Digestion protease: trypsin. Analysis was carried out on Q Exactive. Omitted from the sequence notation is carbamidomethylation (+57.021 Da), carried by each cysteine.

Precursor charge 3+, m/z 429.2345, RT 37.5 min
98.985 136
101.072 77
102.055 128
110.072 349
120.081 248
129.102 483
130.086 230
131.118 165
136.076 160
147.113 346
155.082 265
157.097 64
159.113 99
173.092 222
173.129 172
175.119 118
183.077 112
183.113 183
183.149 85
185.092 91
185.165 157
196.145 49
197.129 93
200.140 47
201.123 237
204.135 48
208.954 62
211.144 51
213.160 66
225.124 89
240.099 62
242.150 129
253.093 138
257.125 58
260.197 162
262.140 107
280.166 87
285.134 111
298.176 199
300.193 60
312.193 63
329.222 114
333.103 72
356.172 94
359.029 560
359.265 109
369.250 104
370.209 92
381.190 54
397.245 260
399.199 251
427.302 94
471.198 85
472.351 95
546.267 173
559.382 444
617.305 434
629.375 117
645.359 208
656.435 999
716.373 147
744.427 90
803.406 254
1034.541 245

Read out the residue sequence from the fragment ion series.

Precursor at m/z 429.2345 and 3+, hence neutral mass 1284.682 Da.

The y series is read from the C-terminus and starts from water plus a proton (19.018):
y1 147.113: +128.095 = K
y2 262.140: +115.027 = D
y3 399.199: +137.059 = H
y4 546.267: +147.068 = F
y5 617.305: +71.038 = A
y6 716.373: +99.068 = V
y7 803.406: +87.033 = S
Last y ion to MH+: 482.28 = an unassigned stretch

From a start of one proton (1.007), the b ions read from the N-terminal end:
b2 242.150: +241.143 = a gap, perhaps L/I + Q
b3 370.209: +128.059 = Q

The complement of y 803.406 lies 113.08 from b 370.209: L/I

That gives [241.143]QLSVAFHDK; these steps do not settle the rest. Any L could be I.

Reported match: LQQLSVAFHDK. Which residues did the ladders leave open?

Gap 241.143 -> LQ (241.143)
The whole peptide comes to 1284.683 Da, against 1284.682 measured.

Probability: 99%
Fragment annotation: imm. Q (101.072), imm. H (110.072), imm. F (120.081), y1-H2O (129.102), y1-NH3 (130.086), y1 (147.113), b2-NH3 (225.124), b2 (242.150), y2 (262.140), int LSV (300.193), int AFH (356.172), b3 (370.209), y3-H2O (381.190), y3 (399.199), int AFHD (471.198), y4 (546.267), y5 (617.305), y6 (716.373), y7 (803.406)